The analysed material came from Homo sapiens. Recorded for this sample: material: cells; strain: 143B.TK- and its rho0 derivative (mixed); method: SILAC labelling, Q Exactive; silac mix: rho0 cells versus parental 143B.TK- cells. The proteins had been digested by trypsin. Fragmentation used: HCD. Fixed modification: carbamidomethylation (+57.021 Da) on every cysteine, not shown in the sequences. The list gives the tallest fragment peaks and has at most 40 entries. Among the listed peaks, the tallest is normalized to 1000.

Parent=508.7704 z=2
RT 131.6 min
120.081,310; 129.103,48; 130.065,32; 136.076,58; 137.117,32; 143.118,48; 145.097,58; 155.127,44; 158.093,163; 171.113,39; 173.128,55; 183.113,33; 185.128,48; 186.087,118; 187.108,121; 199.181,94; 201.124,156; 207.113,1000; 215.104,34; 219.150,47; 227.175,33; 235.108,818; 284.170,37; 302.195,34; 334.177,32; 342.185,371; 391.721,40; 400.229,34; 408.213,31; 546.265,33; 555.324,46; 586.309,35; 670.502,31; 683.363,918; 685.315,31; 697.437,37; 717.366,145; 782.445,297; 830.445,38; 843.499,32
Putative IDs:
1) SFVPWQPR | fairly confident, 95%
Modified residues: none
Precursor mass error: +2.3 ppm
Share of listed intensity explained: 66%
Bonds covered: 4 of 7
Protein's organism: Homo sapiens
Measured neutral mass: 1015.526 Da
Peaks accounted for:
y3+: 400.229
y4+: 586.309
y5+: 683.363
y5++: 342.185
y6++: 391.721
b2+: 235.108
b3+: 334.177
y1-NH3+: 158.093
a2+: 207.113
immonium F: 120.081